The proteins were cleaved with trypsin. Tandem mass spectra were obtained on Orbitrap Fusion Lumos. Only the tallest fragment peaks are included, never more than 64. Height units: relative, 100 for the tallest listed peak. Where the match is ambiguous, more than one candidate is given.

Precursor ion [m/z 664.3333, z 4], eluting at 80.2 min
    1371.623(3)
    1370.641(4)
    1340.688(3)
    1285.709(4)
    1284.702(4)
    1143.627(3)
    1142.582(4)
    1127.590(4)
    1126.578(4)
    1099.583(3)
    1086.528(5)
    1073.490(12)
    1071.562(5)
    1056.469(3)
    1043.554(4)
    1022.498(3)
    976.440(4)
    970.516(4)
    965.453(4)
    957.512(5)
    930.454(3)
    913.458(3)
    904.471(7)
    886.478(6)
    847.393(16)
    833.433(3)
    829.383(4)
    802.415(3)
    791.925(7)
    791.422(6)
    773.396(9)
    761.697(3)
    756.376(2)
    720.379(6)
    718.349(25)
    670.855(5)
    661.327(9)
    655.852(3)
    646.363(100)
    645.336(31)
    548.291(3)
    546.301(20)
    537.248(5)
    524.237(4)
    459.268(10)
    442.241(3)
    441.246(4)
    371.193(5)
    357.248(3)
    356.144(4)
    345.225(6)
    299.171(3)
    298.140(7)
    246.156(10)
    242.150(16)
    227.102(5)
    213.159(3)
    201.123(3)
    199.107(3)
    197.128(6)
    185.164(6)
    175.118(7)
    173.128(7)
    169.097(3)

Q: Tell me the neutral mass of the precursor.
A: 2653.304 Da, calculated as (m/z − 1.00728) × 4.

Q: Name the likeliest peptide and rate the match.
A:
  AAVLQELATHLHPAEPEEGDSNVAR [0.99]

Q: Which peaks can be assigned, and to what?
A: 175.12 (y1 +R); 246.16 (y2 +A); 345.23 (y3 +V); 459.27 (y4 +N); 546.30 (y5 +S); 661.33 (y6 +D); 718.35 (y7 +G); 847.39 (y8 +E); 976.44 (y9 +E); 1073.49 (y10 +P); 537.25 (y10²⁺); 1370.64 (y13 +PAE); 965.45 (y18²⁺); 1086.53 (y20²⁺ +EL); 242.15 (b3 +AAV); 1284.70 (b12); 791.42 (b15²⁺ +PAE); 904.47 (b17²⁺ +PE); 442.24 (y4-NH3); 829.38 (y8-H2O); 1056.47 (y10-NH3); 298.14 (int. PAE); 356.14 (int. EPE); 371.19 (int. LQE); 524.24 (int. PAEPE); 791.93 (b15²⁺ iso1); 1285.71 (b12 iso1)
Likely interfering peptide: AALNALQPPEFR, 2+, precursor 663.86. Ions: 441.25 (b5); 645.34 (y5); 773.40 (y6); 886.48 (y7); 957.51 (y8); 1071.56 (y9)